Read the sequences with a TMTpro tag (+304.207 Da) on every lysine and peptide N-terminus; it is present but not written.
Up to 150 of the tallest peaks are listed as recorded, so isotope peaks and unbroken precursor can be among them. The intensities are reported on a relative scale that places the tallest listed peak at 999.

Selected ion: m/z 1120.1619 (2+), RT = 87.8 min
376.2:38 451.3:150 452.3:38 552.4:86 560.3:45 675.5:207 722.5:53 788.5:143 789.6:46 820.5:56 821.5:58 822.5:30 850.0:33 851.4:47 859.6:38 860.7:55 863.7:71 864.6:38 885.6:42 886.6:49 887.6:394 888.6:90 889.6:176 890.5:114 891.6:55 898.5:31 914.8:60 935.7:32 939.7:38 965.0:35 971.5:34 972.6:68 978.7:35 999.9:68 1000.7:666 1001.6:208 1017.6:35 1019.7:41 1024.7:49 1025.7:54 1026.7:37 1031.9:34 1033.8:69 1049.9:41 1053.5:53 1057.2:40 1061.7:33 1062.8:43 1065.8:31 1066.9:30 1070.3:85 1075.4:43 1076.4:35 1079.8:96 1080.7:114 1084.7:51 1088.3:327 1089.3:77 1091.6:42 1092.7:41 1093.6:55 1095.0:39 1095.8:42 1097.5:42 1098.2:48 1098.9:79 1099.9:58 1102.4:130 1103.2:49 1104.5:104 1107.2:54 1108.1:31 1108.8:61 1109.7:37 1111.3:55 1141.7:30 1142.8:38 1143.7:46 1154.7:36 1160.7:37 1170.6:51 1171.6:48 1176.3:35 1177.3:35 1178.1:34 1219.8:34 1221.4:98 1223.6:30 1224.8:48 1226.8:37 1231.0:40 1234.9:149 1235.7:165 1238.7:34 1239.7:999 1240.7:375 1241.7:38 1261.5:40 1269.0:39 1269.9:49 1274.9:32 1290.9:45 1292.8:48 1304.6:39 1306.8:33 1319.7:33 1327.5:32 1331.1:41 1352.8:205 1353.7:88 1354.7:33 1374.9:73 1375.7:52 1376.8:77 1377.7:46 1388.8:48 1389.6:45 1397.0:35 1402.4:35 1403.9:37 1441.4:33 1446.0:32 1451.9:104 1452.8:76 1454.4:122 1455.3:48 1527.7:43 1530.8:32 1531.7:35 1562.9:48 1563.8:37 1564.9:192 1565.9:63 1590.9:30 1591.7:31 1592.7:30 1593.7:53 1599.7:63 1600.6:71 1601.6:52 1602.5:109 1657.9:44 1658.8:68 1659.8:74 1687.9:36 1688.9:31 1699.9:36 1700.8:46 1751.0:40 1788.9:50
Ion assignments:
* 376.2 = b1
* 451.3 = y1
* 452.3 = y1 iso1
* 552.4 = y2
* 560.3 = b3
* 675.5 = b4
* 722.5 = y4
* 788.5 = b5
* 789.6 = b5 iso1
* 859.6 = a6
* 885.6 = y5
* 887.6 = b6
* 888.6 = b6 iso1
* 1000.7 = b7
* 1001.6 = b7 iso1
* 1079.8 = b8-18
* 1080.7 = b8-17
* 1239.7 = y8
* 1240.7 = y8 iso1
* 1352.8 = y9
* 1353.7 = y9 iso1
* 1451.9 = y10
* 1452.8 = y10 iso1
* 1564.9 = y11
* 1565.9 = y11 iso1
* 1687.9 = b13
* 1688.9 = b13 iso1
* 1751.0 = y13
Match: ALADIVIPQEYGITK - confident, 99%
Molecular formula: C91[13C]14H173N19[15N]4O29
Error: -1.3 ppm
Explained intensity: 42%
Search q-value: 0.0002
Protein match: Inositol hexakisphosphate and diphosphoinositol-pentakisphosphate kinase 2 (PPIP5K2, O43314)
Residues: 754-768
Species: Homo sapiens

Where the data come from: Derived from Homo sapiens. HEK293T cells were subjected to Torin1 treatment or withdrawal of single amino acids, and newly synthesized proteins were labelled with azidohomoalanine, enriched on streptavidin and quantified by TMTpro 16plex. Sample details: strain: HEK293T; material: cultured cells; extract: AHA-labelled newly synthesized proteins, streptavidin enrichment. Enzyme: trypsin. Spectra were recorded on Orbitrap Fusion Lumos using CID fragmentation. Fragment tolerance: 0.5 m/z.